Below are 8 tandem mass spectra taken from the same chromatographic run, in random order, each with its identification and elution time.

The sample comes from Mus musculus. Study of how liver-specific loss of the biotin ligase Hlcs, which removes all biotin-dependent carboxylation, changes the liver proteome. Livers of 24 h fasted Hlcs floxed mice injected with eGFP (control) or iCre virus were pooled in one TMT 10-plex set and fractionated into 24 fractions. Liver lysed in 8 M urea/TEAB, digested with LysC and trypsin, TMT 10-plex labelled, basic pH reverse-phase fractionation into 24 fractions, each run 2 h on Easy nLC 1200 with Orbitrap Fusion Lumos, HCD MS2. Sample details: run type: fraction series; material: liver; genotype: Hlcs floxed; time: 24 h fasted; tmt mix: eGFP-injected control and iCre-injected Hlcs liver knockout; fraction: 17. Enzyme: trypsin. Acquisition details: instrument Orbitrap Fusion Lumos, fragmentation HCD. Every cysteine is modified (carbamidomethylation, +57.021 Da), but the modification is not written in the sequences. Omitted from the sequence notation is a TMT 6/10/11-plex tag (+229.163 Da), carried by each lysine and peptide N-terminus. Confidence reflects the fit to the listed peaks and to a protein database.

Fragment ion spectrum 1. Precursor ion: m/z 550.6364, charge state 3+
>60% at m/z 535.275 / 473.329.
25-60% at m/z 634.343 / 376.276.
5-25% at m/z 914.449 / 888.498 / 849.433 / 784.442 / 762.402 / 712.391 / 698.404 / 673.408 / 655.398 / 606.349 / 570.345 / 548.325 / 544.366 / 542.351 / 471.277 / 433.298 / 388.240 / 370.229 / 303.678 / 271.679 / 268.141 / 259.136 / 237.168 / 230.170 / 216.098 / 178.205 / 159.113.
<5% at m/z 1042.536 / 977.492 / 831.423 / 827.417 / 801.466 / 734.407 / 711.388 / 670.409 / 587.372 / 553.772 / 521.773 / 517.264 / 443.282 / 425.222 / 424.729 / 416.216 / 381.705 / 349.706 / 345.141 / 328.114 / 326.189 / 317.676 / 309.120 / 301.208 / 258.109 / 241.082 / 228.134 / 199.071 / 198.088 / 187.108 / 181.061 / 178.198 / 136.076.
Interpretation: ASM[Oxidation]VQSQEAPK - 99%
Ions assigned:
ion	m/z
y2+	473.329
b3+	535.275
b4+	634.343
y1+	376.276
y3+	544.366
b5+	762.402
y2++	237.168
y4+	673.408
a4+	606.349
tag ion	230.170
b5-CH4SO+	698.404
b3-CH4SO+	471.277
b4-CH4SO+	570.345
int. QS	216.098
b2+	388.240
y6+	888.498
b2-H2O+	370.229
b6+	849.433
y4-H2O+	655.398
y5-NH3+	784.442
b6-H2O+	831.423
int. QS-H2O	198.088
int. SQE	345.141
int. QE	258.109
b1+	301.208
a5+	734.407
y5+	801.466
b8-CH4SO+	1042.536
b7+	977.492
b3-H2O+	517.264
int. VQ	228.134
Eluted at 26.8 min

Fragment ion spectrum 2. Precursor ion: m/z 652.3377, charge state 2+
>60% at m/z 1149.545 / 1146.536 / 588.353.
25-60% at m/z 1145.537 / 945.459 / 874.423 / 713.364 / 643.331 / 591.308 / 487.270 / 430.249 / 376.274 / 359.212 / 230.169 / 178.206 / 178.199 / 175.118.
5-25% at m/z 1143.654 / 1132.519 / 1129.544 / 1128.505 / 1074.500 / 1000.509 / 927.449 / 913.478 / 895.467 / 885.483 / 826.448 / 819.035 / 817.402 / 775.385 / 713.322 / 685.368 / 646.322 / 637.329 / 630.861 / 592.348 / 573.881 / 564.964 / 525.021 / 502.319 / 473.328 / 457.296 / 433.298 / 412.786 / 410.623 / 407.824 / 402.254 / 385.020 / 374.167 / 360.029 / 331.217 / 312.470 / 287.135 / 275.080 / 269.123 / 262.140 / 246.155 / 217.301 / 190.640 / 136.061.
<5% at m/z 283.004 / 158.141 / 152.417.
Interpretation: EAGPELSSER - 99%
Ions assigned:
ion	m/z
b5+	713.364
y9+	945.459
tag ion	230.169
y1+	175.118
b1+	359.212
precursor-H2O++	643.331
b2+	430.249
y5+	591.308
y8+	874.423
b3+	487.270
b7+	913.478
b6+	826.448
y7+	817.402
b9+	1129.544
a1+	331.217
a5+	685.368
a2+	402.254
y9-H2O+	927.449
y2-NH3+	287.135
b8+	1000.509
a7+	885.483
y3-NH3+	374.167
b7-H2O+	895.467
Eluted at 28.6 min

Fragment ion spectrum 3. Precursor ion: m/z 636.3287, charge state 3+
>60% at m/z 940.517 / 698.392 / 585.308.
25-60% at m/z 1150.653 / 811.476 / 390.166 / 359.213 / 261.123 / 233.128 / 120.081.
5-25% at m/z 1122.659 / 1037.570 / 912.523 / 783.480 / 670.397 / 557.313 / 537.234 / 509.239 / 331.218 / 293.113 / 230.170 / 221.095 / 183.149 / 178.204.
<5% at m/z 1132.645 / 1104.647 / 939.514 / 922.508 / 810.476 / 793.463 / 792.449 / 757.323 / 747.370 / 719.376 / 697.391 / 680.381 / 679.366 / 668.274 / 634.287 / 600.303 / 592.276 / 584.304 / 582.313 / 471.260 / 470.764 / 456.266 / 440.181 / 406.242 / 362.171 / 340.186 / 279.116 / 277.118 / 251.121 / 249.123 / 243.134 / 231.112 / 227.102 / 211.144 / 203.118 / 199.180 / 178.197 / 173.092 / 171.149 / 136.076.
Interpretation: EPELLEPIPYEFMA - 99%
Ions assigned:
ion	m/z
b4+	698.392
b6+	940.517
b3+	585.308
int. PYE	390.166
int. PY-CO	233.128
b5+	811.476
int. PY	261.123
b8+	1150.653
b1+	359.213
F immonium	120.081
b7+	1037.570
int. PYEF	537.234
a4+	670.397
a8+	1122.659
y2+	221.095
int. PI-CO	183.149
a3+	557.313
a5+	783.480
a6+	912.523
int. YE	293.113
tag ion	230.170
a1+	331.218
Y immonium	136.076
int. PEL	340.186
y6+	757.323
int. FM-CO	251.121
int. PE	227.102
b2+	456.266
int. PIPYE	600.303
b8-H2O+	1132.645
int. YEF	440.181
int. PI	211.144
int. EL	243.134
b4-H2O+	680.381
int. PIPYEF	747.370
int. PYEFM	668.274
int. EF	277.118
b5-H2O+	793.463
int. PELLEP	679.366
int. PELLE	582.313
int. FM	279.116
b6-H2O+	922.508
int. PIPY	471.260
int. EF-CO	249.123
Eluted at 80.1 min

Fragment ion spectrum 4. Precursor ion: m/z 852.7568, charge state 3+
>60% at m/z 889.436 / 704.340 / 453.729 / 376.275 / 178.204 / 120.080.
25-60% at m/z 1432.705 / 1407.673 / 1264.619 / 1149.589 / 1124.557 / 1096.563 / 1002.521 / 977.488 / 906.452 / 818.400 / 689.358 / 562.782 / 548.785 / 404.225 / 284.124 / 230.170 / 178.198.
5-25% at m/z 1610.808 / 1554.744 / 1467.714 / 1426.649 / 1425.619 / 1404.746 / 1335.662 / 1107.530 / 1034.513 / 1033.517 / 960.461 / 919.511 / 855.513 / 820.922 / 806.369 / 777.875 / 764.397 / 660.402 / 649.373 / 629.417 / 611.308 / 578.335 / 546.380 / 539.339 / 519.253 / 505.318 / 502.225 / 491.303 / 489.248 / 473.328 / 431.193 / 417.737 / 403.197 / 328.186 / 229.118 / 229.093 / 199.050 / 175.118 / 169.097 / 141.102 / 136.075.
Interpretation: REFEDAFPADFIAEGIDQTR - 99%
Ions assigned:
ion	m/z
y8+	889.436
b10++	704.340
b5++	453.729
F immonium	120.080
a7+	1096.563
b7+	1124.557
b5+	906.452
y6+	689.358
b10+	1407.673
y9+	1002.521
b7++	562.782
y13+	1432.705
b6+	977.488
y11+	1264.619
y10+	1149.589
y3+	404.225
tag ion	230.170
int. PAD	284.124
y7+	818.400
b6++	489.248
y12+	1335.662
b11++	777.875
y1+	175.118
b6-NH3+	960.461
b11+	1554.744
int. PA	169.097
b7-NH3+	1107.530
int. ID	229.118
y4+	519.253
int. DAFP	431.193
b8++	611.308
int. PA-CO	141.102
y4-NH3+	502.225
Eluted at 70.5 min

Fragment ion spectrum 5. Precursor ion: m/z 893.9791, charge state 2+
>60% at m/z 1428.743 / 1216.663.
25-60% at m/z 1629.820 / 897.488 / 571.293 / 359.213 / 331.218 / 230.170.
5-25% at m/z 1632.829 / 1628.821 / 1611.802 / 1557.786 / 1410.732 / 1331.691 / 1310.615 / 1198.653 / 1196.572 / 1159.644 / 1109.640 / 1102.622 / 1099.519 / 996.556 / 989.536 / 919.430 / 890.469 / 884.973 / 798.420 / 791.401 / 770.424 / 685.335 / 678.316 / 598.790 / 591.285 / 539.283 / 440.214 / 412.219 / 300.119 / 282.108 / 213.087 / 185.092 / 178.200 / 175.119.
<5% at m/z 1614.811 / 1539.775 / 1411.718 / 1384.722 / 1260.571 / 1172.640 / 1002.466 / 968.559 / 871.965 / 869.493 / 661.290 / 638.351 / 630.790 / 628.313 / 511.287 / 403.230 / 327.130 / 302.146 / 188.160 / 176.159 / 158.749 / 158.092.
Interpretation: EPDGGLVVLSGGGTSGR - 99%
Ions assigned:
ion	m/z
y16+	1428.743
y14+	1216.663
b1+	359.213
tag ion	230.170
a1+	331.218
b3+	571.293
b7+	897.488
b6+	798.420
b8+	996.556
y10+	890.469
y9+	791.401
y11+	989.536
precursor-H2O++	884.973
y8+	678.316
b5+	685.335
a6+	770.424
y15+	1331.691
int. PDGGLV	539.283
y16-H2O+	1410.732
int. PD-CO	185.092
int. PD	213.087
y7+	591.285
int. PDGGL	440.214
b9+	1109.640
y1+	175.119
y14-H2O+	1198.653
y13+	1159.644
y12+	1102.622
a7+	869.493
b4+	628.313
int. PDGG	327.130
y3-NH3+	302.146
y8-NH3+	661.290
y16-NH3+	1411.718
y1-NH3+	158.092
a8+	968.559
Eluted at 55.1 min

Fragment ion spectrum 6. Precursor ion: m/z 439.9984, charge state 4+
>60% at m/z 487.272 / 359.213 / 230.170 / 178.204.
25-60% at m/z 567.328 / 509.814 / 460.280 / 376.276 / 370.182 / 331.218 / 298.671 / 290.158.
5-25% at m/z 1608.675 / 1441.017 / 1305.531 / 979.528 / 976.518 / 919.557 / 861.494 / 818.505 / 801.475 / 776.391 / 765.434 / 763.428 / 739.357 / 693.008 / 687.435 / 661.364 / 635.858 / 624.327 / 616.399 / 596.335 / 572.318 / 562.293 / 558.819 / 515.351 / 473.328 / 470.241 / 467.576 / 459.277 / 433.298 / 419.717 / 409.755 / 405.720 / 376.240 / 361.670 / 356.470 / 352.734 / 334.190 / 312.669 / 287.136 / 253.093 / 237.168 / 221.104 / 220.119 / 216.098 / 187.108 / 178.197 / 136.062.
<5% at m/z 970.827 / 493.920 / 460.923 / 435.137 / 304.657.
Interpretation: EQHDVTNATRK - 99%
Ions assigned:
ion	m/z
b2+	487.272
tag ion	230.170
b1+	359.213
b4++	370.182
y8++	567.328
y7++	509.814
y6++	460.280
y1+	376.276
a1+	331.218
a2+	459.277
y3-NH3+	616.399
y2-NH3+	515.351
b3++	312.669
b5++	419.717
y5-NH3+	801.475
b4-NH3++	361.670
y9++	635.858
b4+	739.357
y4-NH3+	687.435
y5++	409.755
y4++	352.734
y8-NH3++	558.819
b6++	470.241
b3+	624.327
y6+	919.557
int. TNA	287.136
y5+	818.505
a3+	596.335
int. HD	253.093
int. TN	216.098
Eluted at 20.6 min

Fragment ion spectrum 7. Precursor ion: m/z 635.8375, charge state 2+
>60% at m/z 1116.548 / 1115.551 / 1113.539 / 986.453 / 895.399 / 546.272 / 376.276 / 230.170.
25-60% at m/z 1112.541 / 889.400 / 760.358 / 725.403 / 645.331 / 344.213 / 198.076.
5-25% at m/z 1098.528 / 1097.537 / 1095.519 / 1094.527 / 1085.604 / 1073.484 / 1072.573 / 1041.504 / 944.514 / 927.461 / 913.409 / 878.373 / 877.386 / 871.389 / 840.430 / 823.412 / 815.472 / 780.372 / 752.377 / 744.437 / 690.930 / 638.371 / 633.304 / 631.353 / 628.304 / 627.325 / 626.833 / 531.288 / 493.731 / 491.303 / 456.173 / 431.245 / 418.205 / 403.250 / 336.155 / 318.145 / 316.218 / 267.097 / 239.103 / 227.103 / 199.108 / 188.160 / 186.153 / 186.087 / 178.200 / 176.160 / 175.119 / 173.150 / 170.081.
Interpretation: NSDSFDK - 99%
Ions assigned:
ion	m/z
y1+	376.276
tag ion	230.170
b6+	895.399
b3+	546.272
y4+	725.403
b1+	344.213
y6+	927.461
b4+	633.304
precursor-NH3++	627.325
y2+	491.303
precursor-H2O++	626.833
b5+	780.372
y5+	840.430
y3+	638.371
a5+	752.377
b2+	431.245
a1+	316.218
a2+	403.250
b6-H2O+	877.386
b6-NH3+	878.373
Eluted at 34.0 min

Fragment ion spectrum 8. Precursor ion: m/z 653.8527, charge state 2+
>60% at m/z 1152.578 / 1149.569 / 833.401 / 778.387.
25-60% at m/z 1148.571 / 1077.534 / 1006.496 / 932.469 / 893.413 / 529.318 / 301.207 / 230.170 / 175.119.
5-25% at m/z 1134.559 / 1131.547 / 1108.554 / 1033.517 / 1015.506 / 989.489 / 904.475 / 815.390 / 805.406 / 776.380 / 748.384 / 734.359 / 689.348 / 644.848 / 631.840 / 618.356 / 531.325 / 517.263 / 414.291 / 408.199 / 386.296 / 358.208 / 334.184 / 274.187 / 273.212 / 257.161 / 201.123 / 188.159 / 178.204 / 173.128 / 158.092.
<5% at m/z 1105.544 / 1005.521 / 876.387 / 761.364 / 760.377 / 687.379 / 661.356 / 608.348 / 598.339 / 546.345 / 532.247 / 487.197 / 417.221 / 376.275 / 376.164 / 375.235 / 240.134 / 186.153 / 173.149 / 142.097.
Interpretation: ALDCSGVTVR - 99%
Ions assigned:
ion	m/z
y7+	778.387
b6+	833.401
b3+	529.318
tag ion	230.170
y1+	175.119
b7+	932.469
b1+	301.207
y9+	1006.496
y8+	893.413
a7+	904.475
b8+	1033.517
a1+	273.212
b5+	776.380
b8-H2O+	1015.506
b2+	414.291
b4+	689.348
int. VT-CO	173.128
int. VT	201.123
precursor-H2O++	644.848
y2-NH3+	257.161
y6+	618.356
a5+	748.384
y1-NH3+	158.092
y3-NH3+	358.208
y2+	274.187
y5+	531.325
a6+	805.406
b6-H2O+	815.390
a2+	386.296
a4+	661.356
a8+	1005.521
y8-NH3+	876.387
y7-NH3+	761.364
y3+	375.235
y7-H2O+	760.377
Eluted at 39.2 min